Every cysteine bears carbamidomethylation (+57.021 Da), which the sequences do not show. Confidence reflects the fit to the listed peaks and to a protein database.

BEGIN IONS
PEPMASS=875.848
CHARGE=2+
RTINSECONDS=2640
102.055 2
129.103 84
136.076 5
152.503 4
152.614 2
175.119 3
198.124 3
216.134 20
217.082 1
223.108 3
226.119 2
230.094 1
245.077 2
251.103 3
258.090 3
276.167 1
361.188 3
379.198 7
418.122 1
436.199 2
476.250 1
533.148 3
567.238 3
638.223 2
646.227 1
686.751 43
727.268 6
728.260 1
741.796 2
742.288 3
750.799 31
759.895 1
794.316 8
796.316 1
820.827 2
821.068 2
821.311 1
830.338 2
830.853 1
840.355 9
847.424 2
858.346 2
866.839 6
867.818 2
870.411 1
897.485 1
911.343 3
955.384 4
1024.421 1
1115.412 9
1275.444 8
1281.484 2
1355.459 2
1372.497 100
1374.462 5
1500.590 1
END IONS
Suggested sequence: YSKPCCDLCMCTR 99%
Formula: C68H111N21O23S5
Calculated monoisotopic mass: 1749.6765 Da
Bond coverage: 12 of 12
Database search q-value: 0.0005
Neutral mass: 1749.681 Da
Cleavage: one end was not made by the enzyme
Residues whose order the peaks leave open: none
Peaks accounted for:
Imm-Y 136.076
y(1) 175.119
int SK-H2O 198.124
int SK 216.134
a(2) 223.108
int PC-CO 230.094
b(2) 251.103
int PC 258.090
y(2) 276.167
b(3)-H2O 361.188
b(3) 379.198
int PCC 418.122
y(3) 436.199
b(4) 476.250
int PCCD 533.148
y(4) 567.238
y(9)++ 638.223
y(10)++ 686.751
y(5) 727.268
y(11)-H2O++ 741.796
y(11)-NH3++ 742.288
y(11)++ 750.799
y(12)++ 794.316
b(6) 796.316
y(6) 840.355
prec-H2O++ 866.839
b(7) 911.343
y(7) 955.384
b(8) 1024.421
y(8) 1115.412
y(9) 1275.444
y(10)-NH3 1355.459
y(10) 1372.497
y(11) 1500.590

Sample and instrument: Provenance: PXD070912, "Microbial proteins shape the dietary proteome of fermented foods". Recorded for this sample: material: tempeh; extract: SDS lysate, S-Trap tryptic peptides. Protein cleavage by trypsin. Which instrument and fragmentation? Orbitrap Exploris 480 and HCD.